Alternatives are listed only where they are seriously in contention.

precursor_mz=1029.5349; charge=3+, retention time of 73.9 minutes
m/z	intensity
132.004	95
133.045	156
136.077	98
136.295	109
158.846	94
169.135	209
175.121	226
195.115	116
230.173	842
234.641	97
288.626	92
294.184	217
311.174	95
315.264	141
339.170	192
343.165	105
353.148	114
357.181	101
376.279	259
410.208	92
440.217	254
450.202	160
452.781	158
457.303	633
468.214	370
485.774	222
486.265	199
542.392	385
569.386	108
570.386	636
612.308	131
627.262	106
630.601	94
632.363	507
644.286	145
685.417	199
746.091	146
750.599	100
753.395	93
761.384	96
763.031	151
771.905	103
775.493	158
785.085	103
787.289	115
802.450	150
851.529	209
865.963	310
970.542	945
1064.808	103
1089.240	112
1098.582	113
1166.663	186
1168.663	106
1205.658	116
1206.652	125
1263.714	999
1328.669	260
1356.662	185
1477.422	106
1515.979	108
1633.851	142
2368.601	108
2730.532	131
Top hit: [TMT6plex]-INLPPSAGC[Carbamidomethyl]GC[Carbamidomethyl]PPGSEPPVPASEVQALR
How sure: good
Mods: a TMT 6/10/11-plex tag on the N-terminus, carbamidomethylation on C9 and carbamidomethylation on C11 | Formula: C130[13C]4H217N36[15N]O42S2 | Monoisotopic mass: 3085.5528 Da | Share of listed intensity explained: 60% | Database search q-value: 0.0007
Peak labels:
mz,ion
175.121,y1
802.450,y7
970.542,y9
485.774,y9(2+)
1166.663,y11
1263.714,y12
632.363,y12(2+)
865.963,y17(2+)
457.303,b2
570.386,b3
851.529,b6
1356.662,b11
315.264,a1
542.392,a3
195.115,int PP
294.184,int PPV
339.170,int PPGS
357.181,int EVQ
410.208,int PPSAG
468.214,int PPGSE
612.308,int PASEVQ
133.045,Imm-C(cam)
230.173,whole tag

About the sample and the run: Sample conditions: organism: Mus musculus; material: skin; treatment: vehicle (propylene glycol, ethanol, water); time: 1 week; fraction: 4. The peptides come from proteins digested with trypsin. Spectra were recorded on Q Exactive using HCD fragmentation.